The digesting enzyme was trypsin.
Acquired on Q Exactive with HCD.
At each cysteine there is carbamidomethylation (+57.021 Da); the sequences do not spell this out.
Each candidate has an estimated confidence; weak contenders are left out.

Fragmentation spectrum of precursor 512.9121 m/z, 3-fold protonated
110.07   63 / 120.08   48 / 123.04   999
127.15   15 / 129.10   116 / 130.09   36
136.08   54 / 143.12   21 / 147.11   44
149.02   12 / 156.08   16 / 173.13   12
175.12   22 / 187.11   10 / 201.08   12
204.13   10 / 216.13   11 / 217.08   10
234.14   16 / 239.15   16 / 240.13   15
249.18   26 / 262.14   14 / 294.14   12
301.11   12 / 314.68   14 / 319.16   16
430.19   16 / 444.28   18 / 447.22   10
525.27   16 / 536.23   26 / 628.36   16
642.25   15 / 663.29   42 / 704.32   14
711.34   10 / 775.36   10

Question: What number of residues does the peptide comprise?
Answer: Residue count: 14.

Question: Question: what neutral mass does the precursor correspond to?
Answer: Neutral mass = 3 × (m/z − 1.00728) = 1535.714 Da.

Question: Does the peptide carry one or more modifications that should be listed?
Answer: Modifications to report: none.

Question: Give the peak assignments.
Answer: 147.11 is y1 +K, 262.14 is y2 +D, 319.16 is y3 +G, 447.22 is y4 +Q, 663.29 is y6 +SE, 711.34 is y13++, 536.23 is b4, 704.32 is b6 +PA, 775.36 is b7 +A, 129.10 is y1-H2O, 130.09 is y1-NH3, 430.19 is y4-NH3, 216.13 is a2, 136.08 is imm. Y

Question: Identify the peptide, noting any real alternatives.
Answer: DKYEPAAVSEQGDK (firm, 99%)

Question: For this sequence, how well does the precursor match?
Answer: Computed m/z 512.9107, giving +2.7 ppm error.

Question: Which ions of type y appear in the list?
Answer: y1, y2, y3, y4, y6 and y13.

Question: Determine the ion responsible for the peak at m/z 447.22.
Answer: The signal at m/z 447.22 corresponds to y4, namely the last 4 residues (QGDK), charge 1+.